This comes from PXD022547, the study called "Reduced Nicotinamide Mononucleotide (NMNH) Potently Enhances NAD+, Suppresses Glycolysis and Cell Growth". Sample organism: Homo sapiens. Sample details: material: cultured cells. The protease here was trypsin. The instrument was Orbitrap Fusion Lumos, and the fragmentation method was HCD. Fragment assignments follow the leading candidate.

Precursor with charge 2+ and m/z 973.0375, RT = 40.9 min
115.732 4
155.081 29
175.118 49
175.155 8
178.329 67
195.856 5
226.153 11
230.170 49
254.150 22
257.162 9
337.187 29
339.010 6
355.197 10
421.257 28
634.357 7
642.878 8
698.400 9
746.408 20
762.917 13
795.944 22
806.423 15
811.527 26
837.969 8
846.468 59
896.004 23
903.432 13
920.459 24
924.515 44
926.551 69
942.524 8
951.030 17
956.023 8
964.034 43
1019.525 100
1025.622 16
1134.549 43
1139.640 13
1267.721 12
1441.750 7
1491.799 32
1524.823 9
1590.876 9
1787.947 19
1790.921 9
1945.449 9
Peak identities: [(155.081, "b2"), (175.118, "y1"), (226.153, "a3"), (230.170, "whole tag"), (254.150, "b3"), (257.162, "y2-NH3"), (337.187, "b4-H2O"), (355.197, "b4"), (421.257, "y3"), (634.357, "b10^2"), (698.400, "b11^2"), (746.408, "y10^2"), (762.917, "b12^2"), (795.944, "y11^2"), (806.423, "y6"), (811.527, "b6"), (846.468, "y12^2"), (896.004, "y13^2"), (903.432, "y7-NH3"), (920.459, "y7"), (924.515, "y14^2"), (926.551, "b7"), (964.034, "precursor-H2O^2"), (1019.525, "y8"), (1025.622, "b8"), (1134.549, "y9"), (1267.721, "b10"), (1491.799, "y10"), (1524.823, "b12"), (1590.876, "y11")]
Proposed peptide: PGVTVK[+229.1629]DVNQQEFVR 0.99
Elemental formula: C83[13C]4H142N23[15N]O26 | Precursor error: -1.4 ppm | Intensity explained: 81% | Cleavages seen: 13 of 14 | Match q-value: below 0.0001 | Protein match: Small ribosomal subunit protein eS19 (RPS19, P39019) | Residues: 2-16 | Residues whose order the peaks leave open: F13-V14